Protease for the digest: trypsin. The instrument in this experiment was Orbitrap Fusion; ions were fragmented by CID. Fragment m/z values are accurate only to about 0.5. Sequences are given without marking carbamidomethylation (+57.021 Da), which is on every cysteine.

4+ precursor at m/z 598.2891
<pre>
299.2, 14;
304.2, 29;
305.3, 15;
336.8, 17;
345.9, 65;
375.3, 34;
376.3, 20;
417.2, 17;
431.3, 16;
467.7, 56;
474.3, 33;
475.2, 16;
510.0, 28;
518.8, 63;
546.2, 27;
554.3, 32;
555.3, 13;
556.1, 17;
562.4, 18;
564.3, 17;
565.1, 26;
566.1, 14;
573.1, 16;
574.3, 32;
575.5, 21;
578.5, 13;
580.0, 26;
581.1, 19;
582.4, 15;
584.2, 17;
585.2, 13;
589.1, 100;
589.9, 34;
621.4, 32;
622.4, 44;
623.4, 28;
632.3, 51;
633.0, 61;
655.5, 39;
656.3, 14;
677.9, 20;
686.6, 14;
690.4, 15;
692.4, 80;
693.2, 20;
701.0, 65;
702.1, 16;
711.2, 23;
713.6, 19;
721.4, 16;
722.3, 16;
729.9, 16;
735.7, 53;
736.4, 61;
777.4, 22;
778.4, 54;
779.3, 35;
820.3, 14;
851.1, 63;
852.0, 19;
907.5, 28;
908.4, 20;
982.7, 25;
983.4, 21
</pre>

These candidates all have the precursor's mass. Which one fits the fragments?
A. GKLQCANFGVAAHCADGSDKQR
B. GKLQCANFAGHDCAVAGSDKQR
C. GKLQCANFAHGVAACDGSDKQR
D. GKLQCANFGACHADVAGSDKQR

Choice C (GKLQCANFAHGVAACDGSDKQR). Matching b and y ions: 17 for A, 16 for B, 22 for C and 13 for D.

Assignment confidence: very high
Fragment assignments:
| m/z | ion |
|---|---|
| 299.2 | b3 |
| 345.9 | y6++ |
| 431.3 | y3 |
| 467.7 | y13+++ |
| 518.8 | y9++ |
| 546.2 | y4 |
| 554.3 | y10++ |
| 564.3 | b10++ |
| 578.5 | y16+++ |
| 632.3 | y12++ |
| 655.5 | y18+++ |
| 677.9 | b13++ |
| 690.4 | y6 |
| 701.0 | y13++ |
| 713.6 | b14++ |
| 736.4 | y14++ |
| 778.4 | y21+++ |
| 851.1 | b16++ |
| 982.7 | y18++ |